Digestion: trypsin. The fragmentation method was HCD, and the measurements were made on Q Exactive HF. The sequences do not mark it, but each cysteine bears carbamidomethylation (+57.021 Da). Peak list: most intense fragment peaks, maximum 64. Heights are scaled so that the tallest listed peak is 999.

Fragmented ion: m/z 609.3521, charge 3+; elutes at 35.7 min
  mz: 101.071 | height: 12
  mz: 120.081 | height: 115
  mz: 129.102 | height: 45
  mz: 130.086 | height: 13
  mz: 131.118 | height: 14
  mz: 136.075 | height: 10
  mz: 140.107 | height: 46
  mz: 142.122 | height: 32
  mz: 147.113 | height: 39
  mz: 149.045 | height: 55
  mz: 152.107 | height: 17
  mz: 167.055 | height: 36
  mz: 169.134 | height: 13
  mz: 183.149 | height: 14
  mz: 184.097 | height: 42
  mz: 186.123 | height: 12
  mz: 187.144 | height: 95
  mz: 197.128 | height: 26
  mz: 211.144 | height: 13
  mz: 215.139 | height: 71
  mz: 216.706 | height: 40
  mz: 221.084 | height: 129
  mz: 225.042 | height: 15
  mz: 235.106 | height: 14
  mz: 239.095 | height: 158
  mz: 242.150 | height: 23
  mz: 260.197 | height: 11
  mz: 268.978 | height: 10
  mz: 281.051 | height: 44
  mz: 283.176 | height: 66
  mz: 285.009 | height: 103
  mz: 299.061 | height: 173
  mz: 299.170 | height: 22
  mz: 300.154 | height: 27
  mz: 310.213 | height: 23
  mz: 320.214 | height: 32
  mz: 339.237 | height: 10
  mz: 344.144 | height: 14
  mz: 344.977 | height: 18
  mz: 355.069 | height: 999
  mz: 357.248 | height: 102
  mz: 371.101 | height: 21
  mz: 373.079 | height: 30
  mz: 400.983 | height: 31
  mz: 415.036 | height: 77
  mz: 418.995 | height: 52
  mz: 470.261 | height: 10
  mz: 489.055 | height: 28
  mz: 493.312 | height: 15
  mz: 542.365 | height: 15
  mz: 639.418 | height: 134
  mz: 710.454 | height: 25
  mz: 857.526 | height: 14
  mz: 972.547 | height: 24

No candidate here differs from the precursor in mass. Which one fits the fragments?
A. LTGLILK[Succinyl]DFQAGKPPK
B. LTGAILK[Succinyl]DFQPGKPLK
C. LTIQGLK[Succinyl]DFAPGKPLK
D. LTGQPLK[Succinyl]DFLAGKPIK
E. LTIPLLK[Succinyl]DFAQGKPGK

C. b and y ion matches: 2 for A, 7 for B, 10 for C, 5 for D and 2 for E.

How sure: 0.99
Assigned peaks:
  147.11 y1+
  260.20 y2+
  357.25 y3+
  542.37 y5+
  639.42 y6+
  320.21 y6++
  710.45 y7+
  857.53 y8+
  972.55 y9+
  215.14 b2+
  129.10 y1-H2O+
  130.09 y1-NH3+
  339.24 y3-H2O+
  197.13 b2-H2O+
  310.21 b3-H2O+
  187.14 a2+
  283.18 internal-PGK
  299.17 internal-IQG
  493.31 internal-PGKPL
  101.07 imm(Q)
  120.08 imm(F)